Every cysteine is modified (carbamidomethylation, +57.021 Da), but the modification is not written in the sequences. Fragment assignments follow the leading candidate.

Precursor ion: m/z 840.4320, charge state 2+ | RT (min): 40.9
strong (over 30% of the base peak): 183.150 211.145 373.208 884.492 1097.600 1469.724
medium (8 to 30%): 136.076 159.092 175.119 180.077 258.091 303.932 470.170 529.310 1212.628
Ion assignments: 373.208 y4, 529.310 y5, 884.492 y8, 1097.600 y10, 1212.628 y11, 1469.724 y13, 211.145 b2, 183.150 a2, 258.091 PC internal, 470.170 PPCD internal
Ranking:
1) LPPCDNVNLQRPSGL, probability 90%
Modifications: only the fixed ones
Chemical formula: C71H118N22O23S
Matched intensity: 81%
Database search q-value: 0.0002
Organism: Equus caballus
Residues the ladder does not order: L1-P2, P3-C4, N6-V7, N8-Q10, P12-L15

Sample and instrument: Sample species: Equus caballus. The sample: material: synovial fluid; health: healthy; collection: post mortem, abattoir; extract: ProteoMiner low-abundance protein enrichment, on-bead tryptic digest. Digestion was done with trypsin. Measured on Q Exactive.